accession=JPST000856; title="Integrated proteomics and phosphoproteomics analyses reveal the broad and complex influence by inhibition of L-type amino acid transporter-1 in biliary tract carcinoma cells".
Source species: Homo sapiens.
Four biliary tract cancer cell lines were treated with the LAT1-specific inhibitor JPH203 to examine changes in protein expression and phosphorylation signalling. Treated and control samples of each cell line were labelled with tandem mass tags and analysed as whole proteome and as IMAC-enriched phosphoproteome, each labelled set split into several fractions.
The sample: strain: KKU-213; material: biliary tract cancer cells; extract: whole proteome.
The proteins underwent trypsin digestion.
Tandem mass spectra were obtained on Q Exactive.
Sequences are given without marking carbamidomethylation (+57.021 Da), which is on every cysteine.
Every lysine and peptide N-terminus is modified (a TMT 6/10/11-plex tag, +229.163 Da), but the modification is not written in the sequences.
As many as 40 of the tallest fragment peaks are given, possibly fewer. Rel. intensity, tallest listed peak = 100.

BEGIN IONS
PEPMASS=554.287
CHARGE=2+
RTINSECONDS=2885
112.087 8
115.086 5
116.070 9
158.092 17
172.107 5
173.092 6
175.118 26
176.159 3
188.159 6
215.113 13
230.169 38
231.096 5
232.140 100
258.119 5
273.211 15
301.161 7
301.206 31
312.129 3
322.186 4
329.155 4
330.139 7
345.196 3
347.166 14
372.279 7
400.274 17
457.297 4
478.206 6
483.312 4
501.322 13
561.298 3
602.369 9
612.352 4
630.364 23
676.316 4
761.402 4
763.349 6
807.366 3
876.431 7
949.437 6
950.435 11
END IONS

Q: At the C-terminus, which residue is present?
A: Arginine (R).

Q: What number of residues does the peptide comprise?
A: Residues: 8.

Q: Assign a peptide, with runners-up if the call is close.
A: AMDESVAR - confident

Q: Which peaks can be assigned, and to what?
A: {"112.087": "imm. R-NH3", "158.092": "y1-NH3", "175.118": "y1", "230.169": "tag ion", "273.211": "a1", "301.206": "b1", "561.298": "y5", "676.316": "b4", "763.349": "b5", "807.366": "y7"}

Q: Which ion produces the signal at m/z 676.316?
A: The ion observed at m/z 676.316 is b4. It represents the first 4 residues (AMDE), charge 1+.

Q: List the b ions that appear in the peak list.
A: b1, b4 and b5.